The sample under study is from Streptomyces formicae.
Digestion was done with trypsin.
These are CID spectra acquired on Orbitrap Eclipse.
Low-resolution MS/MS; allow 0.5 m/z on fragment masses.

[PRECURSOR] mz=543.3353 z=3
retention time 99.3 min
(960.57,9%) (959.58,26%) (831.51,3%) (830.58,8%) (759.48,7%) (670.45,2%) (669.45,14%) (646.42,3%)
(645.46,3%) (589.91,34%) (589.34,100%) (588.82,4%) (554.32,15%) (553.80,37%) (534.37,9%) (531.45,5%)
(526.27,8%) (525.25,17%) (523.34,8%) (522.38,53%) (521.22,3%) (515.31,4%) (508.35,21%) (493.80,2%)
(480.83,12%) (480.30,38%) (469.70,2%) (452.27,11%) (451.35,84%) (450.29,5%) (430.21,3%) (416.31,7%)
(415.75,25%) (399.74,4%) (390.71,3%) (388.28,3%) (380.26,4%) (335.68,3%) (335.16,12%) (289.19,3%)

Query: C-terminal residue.
Lysine, written K.

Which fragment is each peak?
451.35 (y1 +K[+304.2071]) | 522.38 (y2 +A) | 669.45 (y3 +F) | 335.16 (y3(2+)) | 399.74 (y4(2+) +E) | 531.45 (b2 +[+304.2071]-LL) | 646.42 (b3 +D) | 759.48 (b4 +L) | 380.26 (b4(2+)) | 830.58 (b5 +A) | 415.75 (b5(2+)) | 959.58 (b6 +E) | 480.30 (b6(2+)) | 553.80 (b7(2+) +F) | 589.34 (b8(2+) +A) | 390.71 (y4-18(2+)) | 452.27 (y1 13C) | 523.34 (y2 13C) | 670.45 (y3 13C) | 831.51 (b5 13C) | 960.57 (b6 13C)

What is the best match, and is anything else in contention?
[+304.2071]-LLDLAEFAK[+304.2071]
Certainty: confident, 99%
Other contenders: none

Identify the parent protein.
Uncharacterized protein (KY5_4213, A0A291QBZ8), residues 680 to 688.

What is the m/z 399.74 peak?
m/z 399.74: y4(2+), the last 4 residues (EFAK), charge 2+.